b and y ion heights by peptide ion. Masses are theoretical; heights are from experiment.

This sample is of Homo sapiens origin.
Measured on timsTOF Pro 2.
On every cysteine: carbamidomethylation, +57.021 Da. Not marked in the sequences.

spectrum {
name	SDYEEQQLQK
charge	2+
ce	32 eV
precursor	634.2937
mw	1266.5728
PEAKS
203.066 → 36 b2
275.171 → 53 y2
366.130 → 31 b3
388.255 → 14 y3
495.172 → 59 b4
516.314 → 100 y4
624.215 → 47 b5
644.373 → 49 y5
752.273 → 22 b6
773.415 → 59 y6
880.332 → 12 b7
902.458 → 51 y7
993.416 → 27 b8
1065.521 → 28 y8
1121.475 → 12 b9
}

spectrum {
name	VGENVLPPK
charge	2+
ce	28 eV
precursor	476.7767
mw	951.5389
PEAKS
244.166 → 75 y2
341.218 → 100 y3
400.183 → 55 b4
454.302 → 53 y4
499.251 → 50 b5
553.371 → 38 y5
612.335 → 28 b6
667.414 → 22 y6
796.456 → 30 y7
853.478 → 92 y8
}

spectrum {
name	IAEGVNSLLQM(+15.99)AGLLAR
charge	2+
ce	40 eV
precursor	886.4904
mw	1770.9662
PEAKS
246.156 → 40 y2
314.171 → 71 b3
359.240 → 21 y3
371.193 → 100 b4
470.261 → 56 b5
472.324 → 75 y4
529.346 → 17 y5
584.304 → 86 b6
600.383 → 35 y6
671.336 → 51 b7
747.418 → 75 y7
784.420 → 65 b8
875.477 → 54 y8
988.561 → 16 y9
1101.645 → 24 y10
1188.677 → 49 y11
1243.635 → 16 b12
1458.810 → 75 y14
}

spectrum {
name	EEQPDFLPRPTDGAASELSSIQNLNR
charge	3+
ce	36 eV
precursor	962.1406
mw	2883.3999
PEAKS
387.151 → 30 b3
630.831 → 59 y11++
644.347 → 12 y5
666.349 → 100 y12++
757.432 → 69 y6
931.496 → 27 y8
977.463 → 67 b18++
1013.519 → 48 y19++
1044.580 → 28 y9
1064.495 → 30 b20++
1070.061 → 58 y20++
1112.537 → 29 b9
1249.635 → 75 y23++
}

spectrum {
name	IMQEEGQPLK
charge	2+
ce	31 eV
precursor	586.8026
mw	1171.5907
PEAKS
245.132 → 53 b2
357.250 → 51 y3
373.190 → 9 b3
485.308 → 13 y4
502.233 → 20 b4
542.330 → 24 y5
631.276 → 4 b5
671.372 → 29 y6
688.297 → 4 b6
800.415 → 100 y7
816.356 → 17 b7
928.473 → 31 y8
1059.514 → 22 y9
}

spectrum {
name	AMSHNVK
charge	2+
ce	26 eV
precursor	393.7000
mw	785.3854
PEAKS
360.224 → 19 y3
497.283 → 26 y4
541.219 → 6 b5
584.315 → 100 y5
715.356 → 37 y6
}

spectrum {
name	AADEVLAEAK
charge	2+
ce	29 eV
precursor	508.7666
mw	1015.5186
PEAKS
218.150 → 52 y2
258.108 → 93 b3
347.193 → 72 y3
387.151 → 35 b4
418.230 → 67 y4
486.219 → 11 b5
531.314 → 93 y5
599.304 → 41 b6
630.382 → 69 y6
759.425 → 43 y7
874.452 → 100 y8
945.489 → 68 y9
}

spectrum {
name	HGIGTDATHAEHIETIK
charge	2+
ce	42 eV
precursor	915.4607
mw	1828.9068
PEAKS
308.172 → 73 b3
490.287 → 100 y4
581.268 → 18 b6
740.430 → 54 y6
869.473 → 18 y7
}

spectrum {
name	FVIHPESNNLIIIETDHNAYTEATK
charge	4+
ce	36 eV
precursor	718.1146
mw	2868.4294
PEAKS
247.144 → 6 b2
248.160 → 42 y2
319.198 → 63 y3
360.228 → 28 b3
448.240 → 25 y4
462.732 → 32 b8++
497.287 → 37 b4
517.749 → 36 y9++
519.754 → 32 b9++
549.288 → 18 y5
575.262 → 29 y10++
576.296 → 22 b10++
594.340 → 25 b5
625.786 → 49 y11++
632.838 → 6 b11++
690.307 → 57 y12++
712.351 → 14 y6
723.382 → 21 b6
746.849 → 82 y13++
783.388 → 15 y7
803.391 → 100 y14++
810.414 → 13 b7
810.443 → 11 b14++
859.933 → 72 y15++
897.431 → 31 y8
916.475 → 20 y16++
924.457 → 59 b8
1034.490 → 33 y9
1038.500 → 71 b9
1079.550 → 26 b19++
1149.517 → 13 y10
1151.584 → 27 b10
1187.082 → 6 y21++
}

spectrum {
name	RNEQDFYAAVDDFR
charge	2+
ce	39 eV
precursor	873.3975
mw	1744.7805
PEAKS
322.187 → 73 y2
437.214 → 42 y3
643.279 → 100 b5
651.310 → 93 y5
722.347 → 44 y6
953.411 → 78 b7
956.447 → 38 y8
1424.608 → 64 b12
1475.644 → 18 y12
}

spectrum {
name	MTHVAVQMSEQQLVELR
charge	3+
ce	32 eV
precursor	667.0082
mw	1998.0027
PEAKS
288.203 → 22 y2
320.168 → 21 b6++
370.154 → 5 b3
379.232 → 18 y6++
384.197 → 48 b7++
417.246 → 59 y3
443.261 → 85 y7++
449.717 → 30 b8++
469.223 → 20 b4
493.233 → 25 b9++
516.314 → 100 y4
540.260 → 70 b5
557.755 → 44 b10++
616.819 → 18 y10++
621.784 → 31 b11++
629.398 → 46 y5
639.328 → 30 b6
685.813 → 11 b12++
730.382 → 11 y12++
742.355 → 23 b13++
757.457 → 39 y6
767.387 → 30 b7
856.411 → 12 b15++
885.515 → 13 y7
898.427 → 21 b8
985.459 → 11 b9
1014.558 → 22 y8
1101.590 → 6 y9
1114.502 → 5 b10
1232.630 → 11 y10
1242.561 → 24 b11
}

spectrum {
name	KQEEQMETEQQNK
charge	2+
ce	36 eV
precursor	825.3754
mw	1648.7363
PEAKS
261.156 → 72 y2
389.214 → 39 y3
515.246 → 41 b4
517.273 → 35 y4
643.305 → 100 b5
646.315 → 79 y5
747.363 → 35 y6
774.345 → 65 b6
876.406 → 44 y7
1004.435 → 15 b8
1007.446 → 41 y8
1133.478 → 28 b9
1264.547 → 35 y10
}

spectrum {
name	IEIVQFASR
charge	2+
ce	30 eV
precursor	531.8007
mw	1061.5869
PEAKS
243.134 → 33 b2
262.151 → 20 y2
333.188 → 15 y3
356.218 → 51 b3
455.286 → 23 b4
480.257 → 73 y4
583.345 → 14 b5
608.315 → 88 y5
707.383 → 100 y6
820.468 → 78 y7
949.510 → 31 y8
}